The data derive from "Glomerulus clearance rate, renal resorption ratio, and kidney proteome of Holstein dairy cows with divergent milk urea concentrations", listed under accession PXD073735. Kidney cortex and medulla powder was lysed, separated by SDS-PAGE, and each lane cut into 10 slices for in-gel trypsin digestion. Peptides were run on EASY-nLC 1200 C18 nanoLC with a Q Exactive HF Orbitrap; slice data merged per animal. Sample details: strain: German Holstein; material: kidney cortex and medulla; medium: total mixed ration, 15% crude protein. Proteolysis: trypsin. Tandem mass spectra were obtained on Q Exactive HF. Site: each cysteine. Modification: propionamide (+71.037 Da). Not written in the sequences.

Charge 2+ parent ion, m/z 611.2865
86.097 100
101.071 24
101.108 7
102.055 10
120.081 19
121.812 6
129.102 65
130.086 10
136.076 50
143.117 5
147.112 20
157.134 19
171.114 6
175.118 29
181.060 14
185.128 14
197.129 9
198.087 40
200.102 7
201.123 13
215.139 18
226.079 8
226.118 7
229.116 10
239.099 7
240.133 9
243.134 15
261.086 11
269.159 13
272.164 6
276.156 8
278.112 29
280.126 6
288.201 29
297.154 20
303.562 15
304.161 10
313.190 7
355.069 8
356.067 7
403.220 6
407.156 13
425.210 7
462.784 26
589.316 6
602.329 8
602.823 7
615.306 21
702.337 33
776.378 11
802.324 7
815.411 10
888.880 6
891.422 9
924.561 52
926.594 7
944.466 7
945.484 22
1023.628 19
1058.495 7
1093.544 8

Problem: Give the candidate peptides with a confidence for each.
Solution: YNELSPDDIR
Estimated confidence: 90%

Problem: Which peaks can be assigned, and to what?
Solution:
immonium L/I 86.097
immonium E 102.055
immonium Y 136.076
y_1 175.118
b_2-17 261.086
b_2 278.112
y_2 288.201
b_3 407.156
y_5 615.306
y_6 702.337
b_7-17 802.324
y_8 944.466
y_9 1058.495

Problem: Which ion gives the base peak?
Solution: It is immonium L/I at m/z 86.097: the immonium ion of leucine or isoleucine.

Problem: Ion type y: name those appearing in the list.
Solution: y1, y2, y5, y6, y8 and y9.